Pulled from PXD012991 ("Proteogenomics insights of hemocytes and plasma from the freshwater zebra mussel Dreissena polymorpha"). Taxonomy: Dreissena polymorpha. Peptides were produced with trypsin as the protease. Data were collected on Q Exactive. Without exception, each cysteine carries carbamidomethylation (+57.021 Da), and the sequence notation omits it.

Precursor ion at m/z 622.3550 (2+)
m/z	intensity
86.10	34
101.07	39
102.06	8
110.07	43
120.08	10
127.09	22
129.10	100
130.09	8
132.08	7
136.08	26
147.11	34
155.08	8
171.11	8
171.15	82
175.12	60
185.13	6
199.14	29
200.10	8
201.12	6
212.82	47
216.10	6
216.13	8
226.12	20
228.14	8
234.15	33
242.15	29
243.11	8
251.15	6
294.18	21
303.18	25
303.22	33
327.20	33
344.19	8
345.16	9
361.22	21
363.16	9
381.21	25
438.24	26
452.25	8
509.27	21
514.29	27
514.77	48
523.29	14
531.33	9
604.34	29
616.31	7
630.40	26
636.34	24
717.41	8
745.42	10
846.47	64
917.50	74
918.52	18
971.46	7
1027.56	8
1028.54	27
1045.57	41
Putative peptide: VVQATDVVEKR
Posterior probability: 99%
Molecular formula: C53H94N16O18; Precursor error: +1.8 ppm; Matched intensity: 49%; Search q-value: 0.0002; Protein match: DBC1/CARP1 catalytically inactive NUDIX hydrolase domain-containing protein (DPMN_025438, A0A9D4RBN5); Location: 243-253; Protein's organism: Dreissena polymorpha; Precursor neutral mass: 1242.695 Da; Residues whose order the peaks leave open: V8-E9
Identified fragments:
| m/z | ion |
|---|---|
| 101.07 | immonium Q |
| 102.06 | immonium E |
| 171.15 | a2 |
| 175.12 | y1 |
| 199.14 | b2 |
| 200.10 | int QA |
| 228.14 | int VQ |
| 303.22 | y2 |
| 327.20 | b3 |
| 381.21 | b4-NH3 |
| 514.29 | y9-H2O^2+ |
| 514.77 | y9-NH3^2+ |
| 523.29 | y9^2+ |
| 531.33 | y4 |
| 630.40 | y5 |
| 745.42 | y6 |
| 846.47 | y7 |
| 917.50 | y8 |
| 1027.56 | y9-H2O |
| 1028.54 | y9-NH3 |
| 1045.57 | y9 |